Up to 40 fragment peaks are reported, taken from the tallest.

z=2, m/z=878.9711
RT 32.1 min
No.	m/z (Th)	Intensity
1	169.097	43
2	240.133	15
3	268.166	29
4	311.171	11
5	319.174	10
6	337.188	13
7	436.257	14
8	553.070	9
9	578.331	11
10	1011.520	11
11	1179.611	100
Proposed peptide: AAPAPAVPAPAAPVAADGSR - high, 90%
Modified residues: none | Matched intensity: 97% | Bond coverage: 5 of 19 | Source protein: Acetyltransferase component of pyruvate dehydrogenase complex (CCNA_01803, A0A0H3C893) | Taxon: Caulobacter vibrioides | Cleavage: one end was not made by the enzyme | Order not fixed by the main ion series: A1-P3, P5-V7, P8-A9, P10-D17, G18-R20
Annotated peaks: y13 (1179.611), AP internal (169.097), PAV internal (268.166), b3 (240.133), PAPAV internal (436.257), APAP internal (337.188), b4 (311.171), b7 (578.331), y11 (1011.520), y3 (319.174)

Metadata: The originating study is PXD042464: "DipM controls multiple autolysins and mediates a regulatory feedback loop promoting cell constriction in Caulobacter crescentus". The sample is from Caulobacter vibrioides. Sample details: strain: NA1000 derivative; material: cells; extract: anti-FLAG co-immunoprecipitation after formaldehyde crosslinking. Proteins were proteolysed with trypsin. Instrument used: Q Exactive Plus. Fragmentation used: HCD.